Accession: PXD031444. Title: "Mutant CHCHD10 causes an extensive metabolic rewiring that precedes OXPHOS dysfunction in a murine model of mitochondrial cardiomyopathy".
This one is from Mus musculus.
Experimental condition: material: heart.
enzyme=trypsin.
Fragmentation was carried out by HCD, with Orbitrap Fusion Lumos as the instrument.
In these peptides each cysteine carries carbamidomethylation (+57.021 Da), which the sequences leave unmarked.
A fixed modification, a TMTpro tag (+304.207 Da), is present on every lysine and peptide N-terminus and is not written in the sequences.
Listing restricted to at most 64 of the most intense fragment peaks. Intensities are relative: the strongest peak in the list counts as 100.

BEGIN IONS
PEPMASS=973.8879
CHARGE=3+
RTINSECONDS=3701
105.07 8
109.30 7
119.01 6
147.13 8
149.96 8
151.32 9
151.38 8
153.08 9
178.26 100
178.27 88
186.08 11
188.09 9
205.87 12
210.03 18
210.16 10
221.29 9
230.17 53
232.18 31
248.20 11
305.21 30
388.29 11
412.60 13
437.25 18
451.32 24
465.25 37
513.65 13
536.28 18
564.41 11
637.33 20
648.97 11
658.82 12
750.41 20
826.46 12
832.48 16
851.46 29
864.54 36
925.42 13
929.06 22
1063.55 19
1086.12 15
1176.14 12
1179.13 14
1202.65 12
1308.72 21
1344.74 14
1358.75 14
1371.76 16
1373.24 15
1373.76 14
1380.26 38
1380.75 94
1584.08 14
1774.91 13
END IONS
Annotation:
465.25	b1
864.54	y9^2+
305.21	whole tag
851.46	b5
451.32	y1
929.06	y10^2+
637.33	b3
750.41	b4
1063.55	b7
437.25	a1
536.28	b2
564.41	y2
Match: CATITPDEARVEEFKLK, near certain
Formula: C111[13C]21H218N26[15N]6O38S
Calculated mass: 2918.6357 Da
Error: +2.1 ppm
Observed mass: 2918.642 Da